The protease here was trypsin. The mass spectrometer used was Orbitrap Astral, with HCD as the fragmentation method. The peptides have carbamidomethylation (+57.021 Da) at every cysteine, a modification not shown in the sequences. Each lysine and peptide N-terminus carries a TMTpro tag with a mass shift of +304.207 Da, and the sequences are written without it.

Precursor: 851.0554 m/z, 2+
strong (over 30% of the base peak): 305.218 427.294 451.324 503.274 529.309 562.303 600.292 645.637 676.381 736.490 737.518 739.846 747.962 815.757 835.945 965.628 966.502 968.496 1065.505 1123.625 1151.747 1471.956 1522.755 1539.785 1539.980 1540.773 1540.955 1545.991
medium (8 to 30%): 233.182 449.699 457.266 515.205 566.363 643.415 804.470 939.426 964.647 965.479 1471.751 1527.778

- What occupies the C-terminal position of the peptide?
  K, lysine.

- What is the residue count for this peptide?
  A total of 7 residues.

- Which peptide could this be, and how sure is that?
  KLDVSVK
Confidence: fairly high

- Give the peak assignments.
  451.32 y1 | 736.49 y4 | 737.52 b1 | 965.63 b3 | 1151.75 b5 | 305.22 whole tag

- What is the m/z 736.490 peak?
  m/z 736.490 is identified as y4, representing the last 4 residues (VSVK), charge 1+.

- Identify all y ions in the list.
  y1 and y4.

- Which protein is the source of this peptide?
  Extended synaptotagmin-1 (ESYT1, Q9BSJ8), residues 1054 to 1060.